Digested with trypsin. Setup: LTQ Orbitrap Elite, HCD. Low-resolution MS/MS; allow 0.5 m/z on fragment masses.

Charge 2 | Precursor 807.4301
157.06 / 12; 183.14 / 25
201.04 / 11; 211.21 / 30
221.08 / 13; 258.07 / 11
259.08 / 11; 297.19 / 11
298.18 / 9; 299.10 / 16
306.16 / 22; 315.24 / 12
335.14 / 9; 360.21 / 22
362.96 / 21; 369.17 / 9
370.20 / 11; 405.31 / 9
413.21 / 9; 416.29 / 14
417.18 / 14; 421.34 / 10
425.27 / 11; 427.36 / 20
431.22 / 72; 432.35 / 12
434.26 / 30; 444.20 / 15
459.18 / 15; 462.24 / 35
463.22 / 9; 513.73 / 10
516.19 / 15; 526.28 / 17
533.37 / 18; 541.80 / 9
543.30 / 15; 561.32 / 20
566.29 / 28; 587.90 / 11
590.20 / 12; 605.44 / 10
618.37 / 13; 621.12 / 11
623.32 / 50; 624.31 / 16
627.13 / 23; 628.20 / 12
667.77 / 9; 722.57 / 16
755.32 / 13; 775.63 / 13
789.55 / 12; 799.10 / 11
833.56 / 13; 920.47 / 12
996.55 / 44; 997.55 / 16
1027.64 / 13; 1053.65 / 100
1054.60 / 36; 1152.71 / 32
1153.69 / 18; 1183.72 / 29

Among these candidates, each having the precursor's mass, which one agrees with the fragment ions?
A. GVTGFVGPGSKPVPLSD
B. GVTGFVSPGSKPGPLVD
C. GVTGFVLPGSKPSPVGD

Best fit: A
Per candidate, the matched b and y ions number 15 for A, 7 for B and 7 for C.

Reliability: very strong
Assignments: b2 (157.06); y2 (221.08); b3 (258.07); b4-18 (297.19); b4 (315.24); y4 (431.22); y4 M+1 (432.35); a5 (434.26); b5-18 (444.20); b5 (462.24); b5 M+1 (463.22); a6 (533.37); b6-18 (543.30); b6 (561.32); b7 (618.37); y7 (755.32); y10 (996.55); y10 M+1 (997.55); y11 (1053.65); y11 M+1 (1054.60); y12 (1152.71); y12 M+1 (1153.69); b13 (1183.72)